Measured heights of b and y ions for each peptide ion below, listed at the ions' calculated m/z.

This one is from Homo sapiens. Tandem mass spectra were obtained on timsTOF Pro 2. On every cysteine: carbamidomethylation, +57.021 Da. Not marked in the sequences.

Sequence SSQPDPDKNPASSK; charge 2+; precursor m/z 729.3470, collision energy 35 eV
BEGIN PEAKS
489.267 61.33 y5
612.262 100.00 b6
731.405 96.24 y7
943.484 66.99 y9
969.427 59.42 b9
1058.511 72.66 y10
1155.564 77.34 y11
END PEAKS

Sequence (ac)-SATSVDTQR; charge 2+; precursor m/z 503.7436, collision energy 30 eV
BEGIN PEAKS
302.135 100.00 b3
519.252 91.99 y4
618.321 18.98 y5
705.353 54.74 y6
806.400 75.20 y7
END PEAKS

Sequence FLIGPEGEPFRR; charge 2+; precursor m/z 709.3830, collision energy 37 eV
BEGIN PEAKS
261.160 46.70 b2
431.265 55.91 b4
575.341 33.54 y4
657.361 46.04 b6
761.405 36.18 y6
843.425 61.87 b8
1044.522 58.54 y9
1087.546 46.04 b10
1157.606 100.00 y10
1243.647 61.18 b11
END PEAKS

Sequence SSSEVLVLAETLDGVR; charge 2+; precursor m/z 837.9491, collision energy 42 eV
BEGIN PEAKS
331.209 43.87 y3
391.146 31.93 b4
490.214 29.69 b5
559.320 31.93 y5
603.298 19.03 b6
660.367 49.02 y6
702.367 24.19 b7
789.410 15.81 y7
815.451 17.42 b8
860.447 100.00 y8
886.488 26.44 b9
973.531 36.77 y9
1072.600 30.96 y10
1116.578 24.84 b11
1185.684 30.96 y11
1284.752 21.94 y12
1500.779 21.62 b15
END PEAKS

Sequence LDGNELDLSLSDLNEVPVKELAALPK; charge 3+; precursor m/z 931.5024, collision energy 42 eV
BEGIN PEAKS
244.166 45.97 y2
400.183 98.83 b4
529.225 100.00 b5
642.309 6.90 b6
861.985 41.94 y16++
918.527 56.30 y17++
957.452 72.41 b9
962.044 28.74 y18++
1018.586 54.59 y19++
1065.667 75.29 y10
1070.536 64.36 b10
1076.099 81.59 y20++
1132.641 53.47 y21++
1147.592 78.76 b21++
1164.735 20.69 y11
1197.162 74.12 y22++
END PEAKS

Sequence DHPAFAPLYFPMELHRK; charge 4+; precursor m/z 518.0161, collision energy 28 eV
BEGIN PEAKS
421.183 100.00 b4
455.750 65.23 y7++
529.284 88.43 y8++
568.251 93.46 b5
639.289 74.66 b6
682.399 63.77 y5
849.425 79.00 b8
END PEAKS

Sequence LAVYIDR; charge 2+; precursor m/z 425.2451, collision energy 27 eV
BEGIN PEAKS
290.146 28.10 y2
403.230 51.90 y3
447.260 11.45 b4
566.293 72.22 y4
665.362 100.00 y5
736.399 78.76 y6
END PEAKS

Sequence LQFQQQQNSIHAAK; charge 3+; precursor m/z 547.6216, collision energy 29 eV
BEGIN PEAKS
242.150 51.32 b2
289.187 57.52 y3
389.218 37.82 b3
434.735 95.31 y8++
517.277 47.66 b4
562.794 73.58 y10++
626.362 41.46 y6
700.357 100.00 y12++
712.357 41.97 b12++
740.405 81.88 y7
868.464 68.90 y8
996.522 37.82 y9
1124.581 53.37 y10
END PEAKS

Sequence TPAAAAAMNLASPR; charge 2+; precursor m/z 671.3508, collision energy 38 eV
BEGIN PEAKS
270.145 46.70 b3
272.172 51.07 y2
341.182 37.96 b4
359.204 31.40 y3
412.219 92.72 b5
430.241 42.70 y4
483.256 50.00 b6
543.325 26.27 y5
554.293 43.43 b7
657.368 44.53 y6
685.334 32.84 b8
788.408 71.19 y7
859.445 73.00 y8
912.461 31.03 b10
930.483 63.13 y9
1001.520 100.00 y10
1072.557 50.34 y11
1143.594 49.27 y12
END PEAKS

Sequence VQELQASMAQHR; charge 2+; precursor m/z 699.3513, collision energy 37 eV
BEGIN PEAKS
228.134 51.51 b2
357.177 51.07 b3
470.261 43.77 b4
511.274 59.67 y4
598.320 40.33 b5
642.314 26.17 y5
669.357 33.91 b6
729.346 100.00 y6
800.383 39.48 y7
928.442 41.63 y8
1041.526 27.91 y9
1086.525 50.63 b10
1170.568 20.17 y10
END PEAKS